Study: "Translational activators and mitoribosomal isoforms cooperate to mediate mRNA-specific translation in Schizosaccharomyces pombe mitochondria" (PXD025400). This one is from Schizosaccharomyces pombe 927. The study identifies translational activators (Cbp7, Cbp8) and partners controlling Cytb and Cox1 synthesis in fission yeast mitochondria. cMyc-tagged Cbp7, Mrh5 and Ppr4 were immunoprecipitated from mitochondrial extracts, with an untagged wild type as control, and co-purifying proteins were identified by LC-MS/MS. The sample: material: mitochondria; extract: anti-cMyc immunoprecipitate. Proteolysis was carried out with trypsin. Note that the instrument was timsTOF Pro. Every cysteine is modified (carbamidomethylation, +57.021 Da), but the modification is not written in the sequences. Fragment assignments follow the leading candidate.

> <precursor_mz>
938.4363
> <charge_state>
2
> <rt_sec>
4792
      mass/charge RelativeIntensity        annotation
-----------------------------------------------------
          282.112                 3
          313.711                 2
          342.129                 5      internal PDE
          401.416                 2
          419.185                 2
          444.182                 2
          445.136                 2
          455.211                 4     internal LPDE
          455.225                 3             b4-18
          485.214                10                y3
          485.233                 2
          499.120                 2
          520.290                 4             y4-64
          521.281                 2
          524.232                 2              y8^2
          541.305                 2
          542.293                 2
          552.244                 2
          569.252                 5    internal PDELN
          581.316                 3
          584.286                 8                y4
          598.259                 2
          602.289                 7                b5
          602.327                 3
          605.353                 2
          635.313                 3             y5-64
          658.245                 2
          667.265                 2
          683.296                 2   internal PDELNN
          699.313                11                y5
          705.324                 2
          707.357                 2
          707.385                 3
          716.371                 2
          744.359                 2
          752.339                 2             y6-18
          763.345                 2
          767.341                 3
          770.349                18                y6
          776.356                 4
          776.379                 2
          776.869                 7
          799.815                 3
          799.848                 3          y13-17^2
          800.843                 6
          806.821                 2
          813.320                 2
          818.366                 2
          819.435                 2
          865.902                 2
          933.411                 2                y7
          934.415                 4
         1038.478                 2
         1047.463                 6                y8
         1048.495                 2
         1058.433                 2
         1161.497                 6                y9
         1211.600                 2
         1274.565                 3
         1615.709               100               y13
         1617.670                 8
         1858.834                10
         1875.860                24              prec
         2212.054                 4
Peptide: FLPDELNNYADVYM[+15.9949]R
Match confidence: firm
Mods: oxidation on M14
Molecular formula: C84H122N20O27S
Calculated mass: 1874.8509 Da
Cleavages seen: 9 of 14
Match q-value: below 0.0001
Source protein: Probable acid phosphatase SPBC4.06 (SPBC4.06, Q9USS6)
Protein positions: 133-147
Species: Schizosaccharomyces pombe
Observed mass: 1874.858 Da